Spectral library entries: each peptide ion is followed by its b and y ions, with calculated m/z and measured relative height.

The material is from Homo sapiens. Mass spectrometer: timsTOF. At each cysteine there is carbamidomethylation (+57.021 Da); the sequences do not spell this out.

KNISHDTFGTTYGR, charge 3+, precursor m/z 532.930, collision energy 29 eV
1154.522 | 3486 (y10)
1017.464 | 1578 (y9)
902.437 | 4145 (y8)
801.389 | 7499 (y7)
796.395 | 5263 (b7)
695.347 | 5263 (b6)
677.823 | 6054 (y12^2)
654.321 | 6513 (y6)
621.281 | 3750 (y11^2)
597.299 | 5327 (y5)
580.320 | 3552 (b5)
500.746 | 5131 (b9^2)
496.251 | 9999 (y4)
472.235 | 4538 (b8^2)
443.261 | 3750 (b4)
398.701 | 5854 (b7^2)
395.204 | 8422 (y3)
348.177 | 8554 (b6^2)
232.140 | 1842 (y2)

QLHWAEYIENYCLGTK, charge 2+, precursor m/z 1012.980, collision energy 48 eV
1460.673 | 2685 (y12)
1389.635 | 6845 (y11)
1260.593 | 2617 (y10)
1097.530 | 2483 (y9)
1041.515 | 3623 (b8)
984.445 | 4025 (y8)
928.431 | 4160 (b7)
855.403 | 2617 (y7)
636.325 | 2281 (b5)
578.297 | 3354 (y5)
565.288 | 1611 (b4)
379.209 | 9999 (b3)

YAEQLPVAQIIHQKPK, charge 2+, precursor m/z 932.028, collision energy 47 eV
1491.795 | 1861 (b13)
1258.763 | 1517 (y11)
1062.642 | 3103 (y9)
1000.510 | 5034 (b9)
991.605 | 1517 (y8)
872.451 | 3103 (b8)
863.546 | 1517 (y7)
750.462 | 1655 (y6)
702.346 | 4482 (b6)
637.378 | 5170 (y5)
605.293 | 8896 (b5)
492.209 | 9999 (b4)
372.261 | 4274 (y3)
235.108 | 4138 (b2)

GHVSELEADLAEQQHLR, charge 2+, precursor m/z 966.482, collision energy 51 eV
1507.702 | 3645 (b14)
1422.734 | 2710 (y12)
1379.644 | 4299 (b13)
1309.650 | 5327 (y11)
1180.607 | 841 (y10)
1122.543 | 2242 (b11)
1109.570 | 6821 (y9)
1051.505 | 3925 (b10)
994.543 | 4860 (y8)
938.421 | 9999 (b9)
881.459 | 2430 (y7)
823.394 | 5703 (b8)
810.422 | 8129 (y6)
752.357 | 3178 (b7)
681.379 | 5419 (y5)
623.315 | 5141 (b6)
553.320 | 4672 (y4)
510.231 | 4765 (b5)
425.262 | 8412 (y3)
381.188 | 8598 (b4)
294.156 | 6450 (b3)
288.203 | 6913 (y2)

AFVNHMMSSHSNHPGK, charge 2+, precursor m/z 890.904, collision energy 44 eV
1343.562 | 3203 (b12)
1142.487 | 8832 (b10)
1081.484 | 3300 (y10)
863.412 | 1748 (y8)
776.380 | 4951 (y7)
700.324 | 9999 (b6)

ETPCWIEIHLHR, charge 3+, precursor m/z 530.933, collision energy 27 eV
1103.611 | 1865 (y8)
917.532 | 6718 (y7)
804.448 | 3879 (y6)
680.851 | 9999 (y10^2)
675.405 | 3508 (y5)
632.324 | 4477 (y9^2)
562.321 | 5449 (y4)
552.309 | 6493 (y8^2)
425.262 | 5746 (y3)
402.727 | 4253 (y6^2)
312.178 | 7983 (y2)
231.098 | 7909 (b2)

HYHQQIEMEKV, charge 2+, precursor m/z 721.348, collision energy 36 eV
1196.515 | 2165 (b9)
1141.567 | 4638 (y9)
1067.473 | 7319 (b8)
876.450 | 6699 (y7)
807.390 | 5463 (b6)
748.391 | 5771 (y6)
694.306 | 5053 (b5)
566.247 | 8764 (b4)
506.264 | 8661 (y4)
375.224 | 6699 (y3)
246.181 | 9999 (y2)

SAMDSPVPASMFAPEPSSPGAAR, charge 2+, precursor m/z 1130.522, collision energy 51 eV
1572.748 | 3457 (y16)
1292.565 | 2617 (b13)
1039.517 | 3083 (y11)
968.480 | 9999 (y10)
856.387 | 4953 (b9)
742.384 | 7104 (y8)
688.297 | 8315 (b7)
589.229 | 934 (b6)
492.176 | 4953 (b5)
471.267 | 7011 (y5)
290.117 | 8876 (b3)

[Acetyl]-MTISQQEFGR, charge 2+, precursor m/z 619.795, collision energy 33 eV
1065.532 | 2903 (y9)
964.485 | 4892 (y8)
851.401 | 8280 (y7)
764.369 | 1022 (y6)
731.339 | 3872 (b6)
636.310 | 5644 (y5)
508.251 | 6879 (y4)
475.222 | 5214 (b4)
379.209 | 3818 (y3)
232.140 | 9999 (y2)

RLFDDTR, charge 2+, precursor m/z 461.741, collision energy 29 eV
766.373 | 6171 (y6)
748.362 | 5165 (b6)
653.289 | 9999 (y5)
647.315 | 5117 (b5)
532.288 | 5932 (b4)
417.261 | 1291 (b3)
391.194 | 2536 (y3)
276.167 | 8900 (y2)

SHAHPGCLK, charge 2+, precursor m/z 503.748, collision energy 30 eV
860.383 | 2590 (b8)
782.398 | 9999 (y7)
711.361 | 7856 (y6)
587.268 | 6069 (b6)
574.302 | 8212 (y5)
477.249 | 6694 (y4)
433.194 | 7231 (b4)
420.228 | 7499 (y3)
296.135 | 9730 (b3)
225.098 | 5180 (b2)